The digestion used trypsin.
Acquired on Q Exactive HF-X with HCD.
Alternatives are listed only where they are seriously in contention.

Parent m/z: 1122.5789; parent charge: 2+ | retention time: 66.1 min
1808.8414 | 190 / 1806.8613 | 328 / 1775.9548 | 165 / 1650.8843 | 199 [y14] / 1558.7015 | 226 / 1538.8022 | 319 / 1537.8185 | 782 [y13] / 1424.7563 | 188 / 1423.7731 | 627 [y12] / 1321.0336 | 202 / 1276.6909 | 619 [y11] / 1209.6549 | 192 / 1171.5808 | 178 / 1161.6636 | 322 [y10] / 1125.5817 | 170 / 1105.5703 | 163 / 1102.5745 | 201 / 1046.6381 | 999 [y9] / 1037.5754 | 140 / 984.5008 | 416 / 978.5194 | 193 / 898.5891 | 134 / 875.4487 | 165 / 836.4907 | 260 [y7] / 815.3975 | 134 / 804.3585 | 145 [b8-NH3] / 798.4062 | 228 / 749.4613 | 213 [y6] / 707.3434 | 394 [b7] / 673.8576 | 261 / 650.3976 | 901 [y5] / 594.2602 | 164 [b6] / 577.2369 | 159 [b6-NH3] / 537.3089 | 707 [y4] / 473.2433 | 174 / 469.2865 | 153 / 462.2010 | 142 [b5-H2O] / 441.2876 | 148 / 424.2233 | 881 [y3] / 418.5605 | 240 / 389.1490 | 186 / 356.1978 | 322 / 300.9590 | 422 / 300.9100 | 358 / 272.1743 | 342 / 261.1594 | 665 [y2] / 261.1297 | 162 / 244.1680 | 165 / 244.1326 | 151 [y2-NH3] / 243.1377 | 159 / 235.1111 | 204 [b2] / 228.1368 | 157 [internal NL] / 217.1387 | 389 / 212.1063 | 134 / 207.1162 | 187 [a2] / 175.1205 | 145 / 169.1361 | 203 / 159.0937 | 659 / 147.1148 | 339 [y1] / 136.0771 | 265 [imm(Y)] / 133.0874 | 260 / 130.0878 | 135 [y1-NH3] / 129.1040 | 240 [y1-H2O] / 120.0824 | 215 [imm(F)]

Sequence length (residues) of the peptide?
It has 20 residues.

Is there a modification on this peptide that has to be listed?
No reportable modification.

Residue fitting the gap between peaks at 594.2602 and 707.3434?
A difference of 113.0832 is observed; it matches leucine or isoleucine (L/I), residue mass 113.0841.

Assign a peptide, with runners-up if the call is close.
AYSGTNLNFDDPLSVLLYNK
Confidence in the match: 99%

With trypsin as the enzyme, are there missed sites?
No, none.

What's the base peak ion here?
m/z 1046.6381 represents y9, namely the last 9 residues (PLSVLLYNK), charge 1+.

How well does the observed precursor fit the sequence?
Theory gives m/z 1122.5628; the error is then +14.4 ppm.